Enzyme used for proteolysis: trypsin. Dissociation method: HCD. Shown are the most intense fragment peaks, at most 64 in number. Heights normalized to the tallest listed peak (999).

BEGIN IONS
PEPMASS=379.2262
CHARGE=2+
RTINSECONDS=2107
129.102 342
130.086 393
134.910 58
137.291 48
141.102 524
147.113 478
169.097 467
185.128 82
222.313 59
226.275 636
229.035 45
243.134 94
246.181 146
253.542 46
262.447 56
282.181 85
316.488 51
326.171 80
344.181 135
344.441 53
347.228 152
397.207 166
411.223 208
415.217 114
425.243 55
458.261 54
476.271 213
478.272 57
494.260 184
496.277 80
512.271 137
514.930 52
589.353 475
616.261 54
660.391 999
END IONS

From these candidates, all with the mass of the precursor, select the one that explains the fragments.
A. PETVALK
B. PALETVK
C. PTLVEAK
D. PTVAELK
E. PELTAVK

Choose B, PALETVK. Count of matched b and y ions: 2 for A, 10 for B, 2 for C, 2 for D and 4 for E.

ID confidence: 99%
Peak assignments: y1-H2O+ = 129.102, y1-NH3+ = 130.086, a2+ = 141.102, y1+ = 147.113, b2+ = 169.097, int. AL = 185.128, int. LE = 243.134, y2+ = 246.181, b3+ = 282.181, int. LET-H2O = 326.171, int. LET = 344.181, y3+ = 347.228, b4+ = 411.223, int. ALET = 415.217, y4-H2O+ = 458.261, y4+ = 476.271, b5-H2O+ = 494.260, b5+ = 512.271, y5+ = 589.353, y6+ = 660.391